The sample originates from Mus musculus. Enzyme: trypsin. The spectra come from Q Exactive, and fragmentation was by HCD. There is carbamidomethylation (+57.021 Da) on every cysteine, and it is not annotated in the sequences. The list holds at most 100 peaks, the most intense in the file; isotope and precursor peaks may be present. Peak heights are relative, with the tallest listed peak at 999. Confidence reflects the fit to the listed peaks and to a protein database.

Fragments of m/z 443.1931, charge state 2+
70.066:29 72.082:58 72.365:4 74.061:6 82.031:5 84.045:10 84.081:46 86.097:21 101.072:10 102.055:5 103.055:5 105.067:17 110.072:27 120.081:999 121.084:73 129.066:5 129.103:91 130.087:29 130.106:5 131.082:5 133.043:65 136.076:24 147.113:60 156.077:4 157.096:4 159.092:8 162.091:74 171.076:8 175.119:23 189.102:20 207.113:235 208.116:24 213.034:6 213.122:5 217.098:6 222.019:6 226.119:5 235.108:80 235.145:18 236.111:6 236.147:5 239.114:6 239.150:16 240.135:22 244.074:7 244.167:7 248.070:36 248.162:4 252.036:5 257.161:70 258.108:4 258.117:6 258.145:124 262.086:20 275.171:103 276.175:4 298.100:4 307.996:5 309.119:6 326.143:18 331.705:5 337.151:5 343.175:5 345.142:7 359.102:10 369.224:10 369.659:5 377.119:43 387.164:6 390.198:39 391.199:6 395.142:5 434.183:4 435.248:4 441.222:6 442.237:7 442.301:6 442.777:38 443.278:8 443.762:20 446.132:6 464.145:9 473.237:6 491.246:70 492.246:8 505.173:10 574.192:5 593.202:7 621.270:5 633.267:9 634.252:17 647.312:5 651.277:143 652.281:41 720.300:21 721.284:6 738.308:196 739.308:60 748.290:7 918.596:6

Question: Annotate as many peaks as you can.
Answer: imm T = 74.061, imm Q-17 = 84.045, imm K-17 = 84.081, imm Q = 101.072, imm F = 120.081, imm F iso1 = 121.084, y1-18 = 129.103, y1-17 = 130.087, y1-18 iso1 = 130.106, imm C(cam) = 133.043, y1 = 147.113, a2 = 207.113, a2 iso1 = 208.116, b2-18 = 217.098, b2 = 235.108, b2 iso1 = 236.111, int(CT-18) = 244.074, int(SC) = 248.070, y2-18 = 257.161, y2-17 = 258.145, int(CT) = 262.086, y2 = 275.171, y2 iso1 = 276.175, y5^2+ = 326.143, int(TDQ) = 345.142, y6^2+ = 369.659, y3 = 390.198, y3 iso1 = 391.199, b3 = 395.142, precursor-18^2+ = 434.183, int(SCTD) = 464.145, y4-18 = 473.237, y4 = 491.246, y4 iso1 = 492.246, int(CTDQ) = 505.173, b5-18 = 593.202, y5-18 = 633.267, y5-17 = 634.252, y5 = 651.277, y5 iso1 = 652.281, y6-18 = 720.300, y6-17 = 721.284, y6 = 738.308, y6 iso1 = 739.308

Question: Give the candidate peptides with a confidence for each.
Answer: FSCTDQK - 0.99

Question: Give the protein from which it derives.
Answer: Lymphocyte antigen 6E (Ly6e, Q64253), residues 30 to 36.

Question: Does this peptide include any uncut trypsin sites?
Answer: No, none.

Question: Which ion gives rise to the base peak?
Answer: The peak at m/z 120.081 is imm F: the immonium ion of phenylalanine.

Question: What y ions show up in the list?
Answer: y1, y2, y3, y4, y5 and y6.